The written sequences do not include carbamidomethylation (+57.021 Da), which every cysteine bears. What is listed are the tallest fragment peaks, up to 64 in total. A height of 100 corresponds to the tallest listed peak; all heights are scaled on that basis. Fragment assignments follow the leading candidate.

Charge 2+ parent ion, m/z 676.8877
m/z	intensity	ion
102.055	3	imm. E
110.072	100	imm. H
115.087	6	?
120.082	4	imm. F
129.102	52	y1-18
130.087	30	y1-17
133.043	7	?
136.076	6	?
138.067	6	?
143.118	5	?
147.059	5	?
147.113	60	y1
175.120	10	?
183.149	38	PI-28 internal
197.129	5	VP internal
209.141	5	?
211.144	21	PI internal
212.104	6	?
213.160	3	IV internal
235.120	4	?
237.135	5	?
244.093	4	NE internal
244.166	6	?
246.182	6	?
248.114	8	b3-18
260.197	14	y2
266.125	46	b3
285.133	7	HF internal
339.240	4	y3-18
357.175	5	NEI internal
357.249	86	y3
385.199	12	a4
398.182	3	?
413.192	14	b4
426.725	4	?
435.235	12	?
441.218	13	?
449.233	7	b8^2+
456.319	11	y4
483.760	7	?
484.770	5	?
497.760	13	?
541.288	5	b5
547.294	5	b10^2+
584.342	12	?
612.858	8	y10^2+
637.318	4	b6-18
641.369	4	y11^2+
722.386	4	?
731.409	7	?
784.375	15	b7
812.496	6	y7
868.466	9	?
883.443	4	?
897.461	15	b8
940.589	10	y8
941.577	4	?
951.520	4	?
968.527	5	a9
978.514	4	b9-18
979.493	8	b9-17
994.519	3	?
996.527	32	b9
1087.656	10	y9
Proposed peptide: AGHFKNEIVPIK
Est. probability: 99%
Modifications: none | Chemical formula: C63H101N17O16 | Error: -0.3 ppm | Share of listed intensity explained: 79% | Bonds covered: 10 of 11 | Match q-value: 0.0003 | Protein: Acetyl-CoA C-acetyltransferase (M513_10372, A0A085NEL3) | Taxon: Trichuris suis

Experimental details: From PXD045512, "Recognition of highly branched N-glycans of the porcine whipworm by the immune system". Sample from Trichuris suis. Enzyme used for proteolysis: trypsin. Instrument for these spectra: Q Exactive.